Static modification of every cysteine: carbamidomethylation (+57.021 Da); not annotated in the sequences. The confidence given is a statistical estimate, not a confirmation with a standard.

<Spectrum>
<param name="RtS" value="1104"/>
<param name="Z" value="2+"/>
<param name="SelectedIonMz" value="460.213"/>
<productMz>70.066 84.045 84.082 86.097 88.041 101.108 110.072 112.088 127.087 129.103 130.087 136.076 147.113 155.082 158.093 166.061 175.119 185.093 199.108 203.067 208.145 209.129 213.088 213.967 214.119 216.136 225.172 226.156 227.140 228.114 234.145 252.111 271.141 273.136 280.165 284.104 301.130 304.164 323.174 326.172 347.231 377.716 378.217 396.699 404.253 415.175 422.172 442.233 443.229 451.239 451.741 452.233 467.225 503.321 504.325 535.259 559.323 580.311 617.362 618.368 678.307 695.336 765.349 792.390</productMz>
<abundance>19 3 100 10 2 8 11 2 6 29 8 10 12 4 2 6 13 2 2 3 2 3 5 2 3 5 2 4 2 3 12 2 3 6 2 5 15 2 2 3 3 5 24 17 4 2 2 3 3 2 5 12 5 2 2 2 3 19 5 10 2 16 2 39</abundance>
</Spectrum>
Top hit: GPTEICDK (0.90)
Elemental formula: C37H62N10O15S
Cleavages seen: 4 of 7
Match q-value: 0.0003
Protein: UPF0729 protein C18orf32 (C18orf32, Q8TCD1)
Position in protein: 66-73
Organism: Homo sapiens
Neutral mass: 918.411 Da
Order not fixed by the main ion series: G1-P2, T3-E4, C6-D7
Labelled peaks: 84.08 = Imm-K-NH3, 129.10 = y1-H2O, 70.07 = Imm-P, 147.11 = y1, 86.10 = Imm-L/I, 130.09 = y1-NH3, 101.11 = Imm-K, 127.09 = a2, 155.08 = b2, 84.05 = Imm-E-H2O, 535.26 = y4, 765.35 = y6, 422.17 = y3, 88.04 = Imm-D
Likely co-fragmented peptide: YHNVGLSK (2+, m/z 459.25): 234.15 = y2, 301.13 = b2, 347.23 = y3, 404.25 = y4, 415.18 = b3, 503.32 = y5, 617.36 = y6

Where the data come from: The analysed material came from Homo sapiens. Experimental condition: time: 7 h; method: label-free. Enzymatic digestion was performed using trypsin. Peptides were fragmented with HCD.